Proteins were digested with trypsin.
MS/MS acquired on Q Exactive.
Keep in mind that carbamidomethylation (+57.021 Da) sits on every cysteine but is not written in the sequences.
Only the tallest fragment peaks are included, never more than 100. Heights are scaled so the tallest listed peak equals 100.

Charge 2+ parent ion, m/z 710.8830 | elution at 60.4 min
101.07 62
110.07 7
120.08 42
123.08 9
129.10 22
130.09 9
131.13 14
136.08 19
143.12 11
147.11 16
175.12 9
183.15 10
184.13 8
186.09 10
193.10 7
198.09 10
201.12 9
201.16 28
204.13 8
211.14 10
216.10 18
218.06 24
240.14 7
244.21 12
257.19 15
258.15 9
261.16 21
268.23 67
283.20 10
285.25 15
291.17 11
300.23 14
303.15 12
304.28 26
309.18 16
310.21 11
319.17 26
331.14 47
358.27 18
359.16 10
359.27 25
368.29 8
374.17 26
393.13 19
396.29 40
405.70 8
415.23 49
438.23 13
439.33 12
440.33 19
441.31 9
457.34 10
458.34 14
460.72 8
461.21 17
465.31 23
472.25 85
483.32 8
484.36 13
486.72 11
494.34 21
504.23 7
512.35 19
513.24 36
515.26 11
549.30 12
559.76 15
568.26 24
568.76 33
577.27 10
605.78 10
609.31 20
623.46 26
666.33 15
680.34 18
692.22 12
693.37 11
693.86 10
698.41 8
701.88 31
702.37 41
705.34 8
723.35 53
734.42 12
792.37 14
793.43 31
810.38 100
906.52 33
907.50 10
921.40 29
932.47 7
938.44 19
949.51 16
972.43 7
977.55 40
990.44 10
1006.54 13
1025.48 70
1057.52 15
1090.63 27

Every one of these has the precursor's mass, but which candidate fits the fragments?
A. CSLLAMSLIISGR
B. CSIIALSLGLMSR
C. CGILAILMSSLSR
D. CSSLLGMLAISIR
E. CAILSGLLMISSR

Candidate C. Number of matched b and y ions: 1 for A, 1 for B, 10 for C, 1 for D and 1 for E.

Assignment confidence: almost certain
Matched peaks: 175.12 is y(1) | 218.06 is b(2) | 303.15 is a(3) | 331.14 is b(3) | 515.26 is b(5) | 549.30 is y(5) | 680.34 is y(6) | 701.88 is precursor-H2O^2 | 702.37 is precursor-NH3^2 | 793.43 is y(7) | 906.52 is y(8) | 977.55 is y(9) | 1090.63 is y(10)